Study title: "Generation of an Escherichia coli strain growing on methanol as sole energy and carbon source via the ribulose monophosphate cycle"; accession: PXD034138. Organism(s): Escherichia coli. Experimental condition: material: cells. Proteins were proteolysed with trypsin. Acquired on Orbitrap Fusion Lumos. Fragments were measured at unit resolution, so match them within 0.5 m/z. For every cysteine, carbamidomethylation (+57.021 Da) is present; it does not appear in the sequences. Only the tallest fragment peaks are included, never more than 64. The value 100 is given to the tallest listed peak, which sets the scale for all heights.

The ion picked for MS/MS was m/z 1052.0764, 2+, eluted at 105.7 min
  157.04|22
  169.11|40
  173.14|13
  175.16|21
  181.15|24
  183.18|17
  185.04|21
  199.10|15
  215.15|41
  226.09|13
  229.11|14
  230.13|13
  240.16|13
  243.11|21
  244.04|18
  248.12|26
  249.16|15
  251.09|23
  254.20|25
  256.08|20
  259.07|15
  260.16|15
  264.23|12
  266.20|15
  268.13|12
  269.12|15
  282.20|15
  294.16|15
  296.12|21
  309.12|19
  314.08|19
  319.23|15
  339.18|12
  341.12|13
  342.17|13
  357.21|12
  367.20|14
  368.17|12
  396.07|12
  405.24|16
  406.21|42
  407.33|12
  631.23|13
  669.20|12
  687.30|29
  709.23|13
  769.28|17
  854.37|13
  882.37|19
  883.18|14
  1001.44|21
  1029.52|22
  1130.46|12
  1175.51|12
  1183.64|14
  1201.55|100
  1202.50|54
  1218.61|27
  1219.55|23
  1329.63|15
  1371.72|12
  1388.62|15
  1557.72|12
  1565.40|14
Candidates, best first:
#1 ELAAIREVFGDKSPAISATK [high]
PTMs: none
Theoretical neutral mass: 2102.1372 Da
Matched intensity: 42%
Bond coverage: 10 of 19
Source protein: 3-oxoacyl-[acyl-carrier-protein] synthase 1 (fabB, P0A953)
Residues: 309-328
Species: Escherichia coli
Ions assigned:
  248.12 y2+
  319.23 y3+
  406.21 y4+
  687.30 y7+
  243.11 b2+
  314.08 b3+
  882.37 b8+
  1029.52 b9+
  1201.55 b11+
  1329.63 b12+
  296.12 b3-H2O+
  367.20 b4-H2O+
  1183.64 b11-H2O+
  215.15 a2+
  357.21 a4+
  854.37 a8+
  1001.44 a9+
  407.33 y4+ 13C
  883.18 b8+ 13C
  1202.50 b11+ 13C